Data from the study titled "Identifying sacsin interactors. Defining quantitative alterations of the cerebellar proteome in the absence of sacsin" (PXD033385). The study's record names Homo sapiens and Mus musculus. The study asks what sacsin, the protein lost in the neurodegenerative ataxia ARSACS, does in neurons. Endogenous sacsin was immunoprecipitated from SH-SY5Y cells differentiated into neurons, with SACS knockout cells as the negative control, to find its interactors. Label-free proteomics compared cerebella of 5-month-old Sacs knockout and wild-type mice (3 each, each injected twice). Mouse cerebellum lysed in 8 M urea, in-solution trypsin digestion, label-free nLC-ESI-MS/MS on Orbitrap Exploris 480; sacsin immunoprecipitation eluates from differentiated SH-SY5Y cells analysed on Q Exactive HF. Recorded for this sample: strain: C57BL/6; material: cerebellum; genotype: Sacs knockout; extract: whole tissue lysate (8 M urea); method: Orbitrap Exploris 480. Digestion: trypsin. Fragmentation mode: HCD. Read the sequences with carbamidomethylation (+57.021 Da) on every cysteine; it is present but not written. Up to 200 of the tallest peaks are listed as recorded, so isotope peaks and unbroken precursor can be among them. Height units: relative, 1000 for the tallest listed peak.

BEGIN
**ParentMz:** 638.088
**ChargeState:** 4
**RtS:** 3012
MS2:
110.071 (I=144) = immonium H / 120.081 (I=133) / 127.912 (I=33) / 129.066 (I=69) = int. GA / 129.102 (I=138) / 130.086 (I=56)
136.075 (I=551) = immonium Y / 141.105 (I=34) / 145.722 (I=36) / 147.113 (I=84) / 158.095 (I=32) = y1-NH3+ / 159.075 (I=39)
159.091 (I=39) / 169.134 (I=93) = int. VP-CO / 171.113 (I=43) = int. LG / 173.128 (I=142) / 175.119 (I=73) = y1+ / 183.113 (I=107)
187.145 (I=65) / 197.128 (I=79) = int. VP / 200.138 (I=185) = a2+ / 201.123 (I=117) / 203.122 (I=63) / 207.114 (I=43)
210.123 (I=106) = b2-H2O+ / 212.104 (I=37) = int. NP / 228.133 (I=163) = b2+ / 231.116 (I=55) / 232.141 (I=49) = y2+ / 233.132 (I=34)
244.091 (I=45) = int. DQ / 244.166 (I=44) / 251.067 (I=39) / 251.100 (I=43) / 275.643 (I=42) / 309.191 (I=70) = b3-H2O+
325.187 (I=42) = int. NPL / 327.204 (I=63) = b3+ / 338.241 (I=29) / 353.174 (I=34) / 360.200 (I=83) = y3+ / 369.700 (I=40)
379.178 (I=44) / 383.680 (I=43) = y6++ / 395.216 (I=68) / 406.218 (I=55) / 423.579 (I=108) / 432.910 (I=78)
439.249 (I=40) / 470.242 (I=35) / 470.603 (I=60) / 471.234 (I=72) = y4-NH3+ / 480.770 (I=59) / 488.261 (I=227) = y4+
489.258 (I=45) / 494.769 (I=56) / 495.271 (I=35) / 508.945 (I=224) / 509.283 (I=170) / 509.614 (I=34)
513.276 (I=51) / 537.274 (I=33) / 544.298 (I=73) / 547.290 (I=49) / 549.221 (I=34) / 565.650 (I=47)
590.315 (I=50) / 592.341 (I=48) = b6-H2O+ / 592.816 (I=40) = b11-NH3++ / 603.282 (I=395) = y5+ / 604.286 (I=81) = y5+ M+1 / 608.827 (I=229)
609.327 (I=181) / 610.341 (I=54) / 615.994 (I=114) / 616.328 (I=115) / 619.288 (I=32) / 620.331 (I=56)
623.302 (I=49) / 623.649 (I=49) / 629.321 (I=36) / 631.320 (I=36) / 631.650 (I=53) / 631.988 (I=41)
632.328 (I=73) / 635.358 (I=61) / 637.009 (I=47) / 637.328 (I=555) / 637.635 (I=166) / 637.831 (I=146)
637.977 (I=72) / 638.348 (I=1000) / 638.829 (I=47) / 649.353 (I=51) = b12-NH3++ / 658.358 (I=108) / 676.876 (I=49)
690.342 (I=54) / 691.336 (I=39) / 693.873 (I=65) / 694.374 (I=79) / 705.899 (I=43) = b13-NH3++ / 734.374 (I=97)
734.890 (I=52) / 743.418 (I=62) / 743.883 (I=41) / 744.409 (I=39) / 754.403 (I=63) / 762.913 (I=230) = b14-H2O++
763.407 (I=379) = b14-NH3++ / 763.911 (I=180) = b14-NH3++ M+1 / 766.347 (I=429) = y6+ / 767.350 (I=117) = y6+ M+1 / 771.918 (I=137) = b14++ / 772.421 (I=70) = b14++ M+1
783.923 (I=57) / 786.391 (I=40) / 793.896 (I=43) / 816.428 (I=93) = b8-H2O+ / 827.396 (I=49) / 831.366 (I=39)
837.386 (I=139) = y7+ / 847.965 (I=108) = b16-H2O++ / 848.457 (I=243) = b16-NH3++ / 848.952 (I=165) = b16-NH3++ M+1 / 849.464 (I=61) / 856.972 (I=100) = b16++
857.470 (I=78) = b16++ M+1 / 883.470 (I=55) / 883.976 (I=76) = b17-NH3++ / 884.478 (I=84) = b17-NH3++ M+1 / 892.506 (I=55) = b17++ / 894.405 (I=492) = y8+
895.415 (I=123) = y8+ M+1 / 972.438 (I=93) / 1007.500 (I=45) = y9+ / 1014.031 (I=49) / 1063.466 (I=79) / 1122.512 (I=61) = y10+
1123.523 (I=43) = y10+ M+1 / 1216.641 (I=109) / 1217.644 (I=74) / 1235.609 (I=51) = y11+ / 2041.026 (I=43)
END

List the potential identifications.
QVVPVSSHRNPLLDLGAYDQQGR
Match probability: 0.99

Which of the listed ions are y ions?
y1, y2, y3, y4, y5, y6, y7, y8, y9, y10 and y11.

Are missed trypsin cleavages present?
The enzyme failed to cut after R9, giving a count of 1.

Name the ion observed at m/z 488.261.
That's y4+ at m/z 488.261, in other words the last 4 residues (QQGR), charge 1+.